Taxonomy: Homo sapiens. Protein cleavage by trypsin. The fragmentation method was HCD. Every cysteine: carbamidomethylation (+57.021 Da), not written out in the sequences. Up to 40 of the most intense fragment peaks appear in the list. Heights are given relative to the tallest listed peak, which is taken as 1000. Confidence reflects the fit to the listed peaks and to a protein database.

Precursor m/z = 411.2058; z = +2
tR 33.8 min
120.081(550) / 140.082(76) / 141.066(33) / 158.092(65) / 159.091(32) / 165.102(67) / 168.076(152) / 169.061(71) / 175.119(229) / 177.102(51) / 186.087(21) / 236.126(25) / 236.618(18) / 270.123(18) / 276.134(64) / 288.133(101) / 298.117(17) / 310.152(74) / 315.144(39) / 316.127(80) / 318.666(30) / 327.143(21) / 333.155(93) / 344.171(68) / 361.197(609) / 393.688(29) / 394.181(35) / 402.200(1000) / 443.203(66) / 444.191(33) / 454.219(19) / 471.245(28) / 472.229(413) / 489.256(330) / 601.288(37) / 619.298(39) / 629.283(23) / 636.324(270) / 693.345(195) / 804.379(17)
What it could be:
1. QGFQWR [high]
Mods: none | Calculated mass: 820.3980 Da | Protein: Cyclin-dependent kinase 15 (CDK15, Q96Q40) | Taxon: Homo sapiens | Measured neutral mass: 820.397 Da | Residues whose order the peaks leave open: none
Fragment ions: 175.119 (y1) | 361.197 (y2) | 489.256 (y3) | 636.324 (y4) | 318.666 (y4++) | 693.345 (y5) | 186.087 (b2) | 333.155 (b3) | 344.171 (y2-NH3) | 471.245 (y3-H2O) | 472.229 (y3-NH3) | 619.298 (y4-NH3) | 310.152 (y4-NH3++) | 168.076 (b2-H2O) | 169.061 (b2-NH3) | 315.144 (b3-H2O) | 316.127 (b3-NH3) | 443.203 (b4-H2O) | 444.191 (b4-NH3) | 629.283 (b5-H2O) | 158.092 (a2) | 402.200 (prec-H2O++) | 276.134 (internal FQ) | 120.081 (F immonium) | 159.091 (W immonium)